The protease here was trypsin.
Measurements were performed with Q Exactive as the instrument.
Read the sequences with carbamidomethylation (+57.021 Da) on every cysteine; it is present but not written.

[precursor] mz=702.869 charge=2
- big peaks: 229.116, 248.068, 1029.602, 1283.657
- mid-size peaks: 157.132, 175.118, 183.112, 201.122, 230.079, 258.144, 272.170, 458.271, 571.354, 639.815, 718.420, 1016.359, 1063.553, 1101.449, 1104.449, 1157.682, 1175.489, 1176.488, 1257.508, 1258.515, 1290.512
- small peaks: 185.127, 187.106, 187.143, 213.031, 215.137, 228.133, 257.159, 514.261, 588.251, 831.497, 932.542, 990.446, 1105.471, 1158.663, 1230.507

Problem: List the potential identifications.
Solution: SCQPTLFISVPR (0.99)

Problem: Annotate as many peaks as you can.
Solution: y1 (175.118) | internal-IS-H2O (183.112) | internal-SV (187.106) | internal-TL-CO (187.143) | internal-IS (201.122) | internal-TL (215.137) | b2 (248.068) | y2 (272.170) | y4 (458.271) | y5 (571.354) | y6 (718.420) | y7 (831.497) | y8 (932.542) | y9 (1029.602)

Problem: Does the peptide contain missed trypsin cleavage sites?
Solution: None were missed.

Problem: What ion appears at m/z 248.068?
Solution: At m/z 248.068 the ion is b2, which denotes the first 2 residues (SC), charge 1+.

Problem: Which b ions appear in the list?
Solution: b2.

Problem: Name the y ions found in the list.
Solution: y1, y2, y4, y5, y6, y7, y8 and y9.